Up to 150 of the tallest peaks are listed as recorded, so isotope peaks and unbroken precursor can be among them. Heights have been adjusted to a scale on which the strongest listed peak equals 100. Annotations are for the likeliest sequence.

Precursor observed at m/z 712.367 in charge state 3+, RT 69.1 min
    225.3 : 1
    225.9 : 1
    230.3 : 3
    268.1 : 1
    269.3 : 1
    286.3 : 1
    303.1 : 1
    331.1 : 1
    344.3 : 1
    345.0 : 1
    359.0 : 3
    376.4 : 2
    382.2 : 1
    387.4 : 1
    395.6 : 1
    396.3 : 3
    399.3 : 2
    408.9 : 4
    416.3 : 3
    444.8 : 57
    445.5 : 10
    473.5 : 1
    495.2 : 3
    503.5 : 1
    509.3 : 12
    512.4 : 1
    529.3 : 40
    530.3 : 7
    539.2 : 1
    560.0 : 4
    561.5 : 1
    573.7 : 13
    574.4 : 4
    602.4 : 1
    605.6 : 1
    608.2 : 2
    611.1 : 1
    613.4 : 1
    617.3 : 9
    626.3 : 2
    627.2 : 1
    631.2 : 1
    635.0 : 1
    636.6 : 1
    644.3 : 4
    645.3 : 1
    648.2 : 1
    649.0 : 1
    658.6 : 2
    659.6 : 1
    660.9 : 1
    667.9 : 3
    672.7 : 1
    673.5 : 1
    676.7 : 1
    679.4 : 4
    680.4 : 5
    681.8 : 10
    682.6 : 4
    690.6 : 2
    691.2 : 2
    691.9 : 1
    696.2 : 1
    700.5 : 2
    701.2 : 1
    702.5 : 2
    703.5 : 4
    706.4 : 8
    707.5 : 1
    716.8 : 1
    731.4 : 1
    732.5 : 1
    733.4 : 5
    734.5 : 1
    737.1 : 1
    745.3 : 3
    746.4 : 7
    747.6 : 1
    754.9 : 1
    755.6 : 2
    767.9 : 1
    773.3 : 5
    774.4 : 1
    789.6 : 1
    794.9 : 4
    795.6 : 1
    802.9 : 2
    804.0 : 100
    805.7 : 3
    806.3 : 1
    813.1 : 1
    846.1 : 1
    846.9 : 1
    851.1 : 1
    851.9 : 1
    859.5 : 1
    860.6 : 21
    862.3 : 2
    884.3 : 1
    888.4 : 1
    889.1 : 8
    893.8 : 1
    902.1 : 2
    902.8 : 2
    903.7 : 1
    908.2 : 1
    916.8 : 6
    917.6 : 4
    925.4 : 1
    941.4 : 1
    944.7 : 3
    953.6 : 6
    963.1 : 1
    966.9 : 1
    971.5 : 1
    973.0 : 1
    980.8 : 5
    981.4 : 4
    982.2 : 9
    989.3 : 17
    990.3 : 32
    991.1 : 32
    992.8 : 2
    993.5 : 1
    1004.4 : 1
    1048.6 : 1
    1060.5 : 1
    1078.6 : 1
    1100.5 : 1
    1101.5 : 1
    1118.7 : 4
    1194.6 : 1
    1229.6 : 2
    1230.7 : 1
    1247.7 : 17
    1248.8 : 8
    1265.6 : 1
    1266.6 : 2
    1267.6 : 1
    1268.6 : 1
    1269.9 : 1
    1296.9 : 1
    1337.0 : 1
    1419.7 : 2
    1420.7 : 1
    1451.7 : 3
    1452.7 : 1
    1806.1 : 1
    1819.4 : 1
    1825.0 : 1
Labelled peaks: 416.3 y3 +LQR | 529.3 y4 +I | 644.3 y5 +D | 989.3 y8 +SEE | 495.2 y8(2+) | 560.0 y9(2+) +E | 1247.7 y10 +E | 889.1 y13(2+) +K[+229.1629]GD | 444.8 b4(2+) | 509.3 b5(2+) +E | 573.7 b6(2+) +E | 617.3 b7(2+) +S | 746.4 b9(2+) +EE | 804.0 b10(2+) +D | 860.6 b11(2+) +I | 916.8 b12(2+) +L | 980.8 b13(2+) +Q | 626.3 y5-18 | 794.9 b10-18(2+) | 681.8 y11(2+) or b8(2+) | 706.4 parent-18(3+) | 530.3 y4 isotope | 627.2 y5-18 isotope | 645.3 y5 isotope | 1248.8 y10 isotope
Possible sequences: {"[+229.1629]-EK[+229.1629]GDEESEEDILQR": "secure"}
Mods: a TMT 6/10/11-plex tag on the N-terminus and a TMT 6/10/11-plex tag on K2
Monoisotopic mass: 2134.0796 Da
Cleavages seen: 10 of 13
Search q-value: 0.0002
Protein match: ZZ-type domain-containing protein (PAPYR_6904, A0ABQ8UJT9)
Protein's organism: Paratrimastix pyriformis
Precursor neutral mass: 2134.079 Da
Order not fixed by the main ion series: K2-D4

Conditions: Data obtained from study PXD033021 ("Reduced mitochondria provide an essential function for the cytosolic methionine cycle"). The sample was prepared from Paratrimastix pyriformis. Peptides were produced with trypsin as the protease. The measurements used Orbitrap Fusion as the mass spectrometer and CID for fragmentation. The fragment scans are low resolution (about ±0.5 m/z).